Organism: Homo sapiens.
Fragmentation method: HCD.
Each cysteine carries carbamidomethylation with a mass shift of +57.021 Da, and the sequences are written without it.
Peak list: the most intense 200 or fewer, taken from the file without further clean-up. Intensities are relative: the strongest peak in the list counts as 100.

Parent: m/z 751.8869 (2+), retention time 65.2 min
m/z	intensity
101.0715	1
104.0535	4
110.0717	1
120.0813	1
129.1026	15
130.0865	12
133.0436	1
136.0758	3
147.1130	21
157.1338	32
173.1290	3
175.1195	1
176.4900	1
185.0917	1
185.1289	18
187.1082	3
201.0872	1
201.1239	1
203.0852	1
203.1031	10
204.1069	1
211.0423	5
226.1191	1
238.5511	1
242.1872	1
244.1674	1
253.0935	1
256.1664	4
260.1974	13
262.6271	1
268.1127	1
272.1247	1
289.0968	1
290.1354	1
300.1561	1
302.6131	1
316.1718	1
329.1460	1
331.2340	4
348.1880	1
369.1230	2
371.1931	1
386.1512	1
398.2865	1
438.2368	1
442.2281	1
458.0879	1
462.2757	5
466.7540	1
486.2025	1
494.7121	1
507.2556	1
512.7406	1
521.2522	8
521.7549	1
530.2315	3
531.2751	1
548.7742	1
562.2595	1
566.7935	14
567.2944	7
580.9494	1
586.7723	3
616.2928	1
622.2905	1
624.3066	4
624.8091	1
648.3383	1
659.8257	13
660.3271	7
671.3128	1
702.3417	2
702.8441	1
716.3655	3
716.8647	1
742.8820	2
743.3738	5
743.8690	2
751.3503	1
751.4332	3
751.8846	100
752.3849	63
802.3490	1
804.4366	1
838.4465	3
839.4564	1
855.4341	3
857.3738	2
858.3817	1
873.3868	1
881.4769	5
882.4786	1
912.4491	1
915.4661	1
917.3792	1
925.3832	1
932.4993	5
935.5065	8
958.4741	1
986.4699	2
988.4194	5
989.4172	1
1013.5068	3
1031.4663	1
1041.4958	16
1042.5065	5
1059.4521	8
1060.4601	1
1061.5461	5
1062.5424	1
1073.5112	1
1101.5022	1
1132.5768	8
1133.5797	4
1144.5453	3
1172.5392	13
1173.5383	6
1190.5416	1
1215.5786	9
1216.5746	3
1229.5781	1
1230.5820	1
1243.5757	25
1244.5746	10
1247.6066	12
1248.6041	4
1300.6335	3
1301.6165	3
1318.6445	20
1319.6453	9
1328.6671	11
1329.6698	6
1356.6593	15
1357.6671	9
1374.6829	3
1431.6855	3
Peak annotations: 101.0715 -> Q immonium | 104.0535 -> M immonium | 129.1026 -> y1-H2O | 130.0865 -> y1-NH3 | 147.1130 -> y1 | 157.1338 -> a2 | 185.1289 -> b2 | 201.0872 -> internal AE | 203.0852 -> internal MA | 242.1872 -> y2-H2O | 256.1664 -> b3 | 260.1974 -> y2 | 300.1561 -> internal IAD | 316.1718 -> internal MAL | 329.1460 -> internal AEQ | 331.2340 -> y3 | 371.1931 -> b4 | 442.2281 -> b5 | 462.2757 -> y4 | 466.7540 -> y8++ | 512.7406 -> b10-NH3++ | 521.2522 -> b10++ | 521.7549 -> b10++ 13C | 531.2751 -> y9++ | 566.7935 -> y10++ | 567.2944 -> y10++ 13C | 586.7723 -> b11++ | 622.2905 -> b12++ | 624.3066 -> y11++ | 624.8091 -> y11++ 13C | 648.3383 -> y6 | 659.8257 -> y12++ | 660.3271 -> y12++ 13C | 716.3655 -> y13++ | 716.8647 -> y13++ 13C | 742.8820 -> precursor-H2O++ | 743.3738 -> precursor-NH3++ | 743.8690 -> precursor-NH3++ 13C | 751.8846 -> precursor++ | 752.3849 -> precursor++ 13C | 804.4366 -> y7 | 855.4341 -> b8 | 912.4491 -> b9 | 915.4661 -> y8-NH3 | 932.4993 -> y8 | 1013.5068 -> a10 | 1041.4958 -> b10 | 1042.5065 -> b10 13C | 1061.5461 -> y9 | 1062.5424 -> y9 13C | 1132.5768 -> y10 | 1133.5797 -> y10 13C | 1144.5453 -> a11 | 1172.5392 -> b11 | 1173.5383 -> b11 13C | 1215.5786 -> a12 | 1216.5746 -> a12 13C | 1230.5820 -> y11-NH3 | 1243.5757 -> b12 | 1244.5746 -> b12 13C | 1247.6066 -> y11 | 1248.6041 -> y11 13C | 1300.6335 -> y12-H2O | 1301.6165 -> y12-NH3 | 1318.6445 -> y12 | 1319.6453 -> y12 13C | 1328.6671 -> a13 | 1329.6698 -> a13 13C | 1356.6593 -> b13 | 1357.6671 -> b13 13C
Assignment: AIADAEQRGEMALK
Certainty: high, 99%
Not ruled out: none in contention
Modifications: none; Calculated mass: 1501.7559 Da; Share of listed intensity explained: 84%; Backbone bonds with an ion: 13 of 13; Neutral mass: 1501.759 Da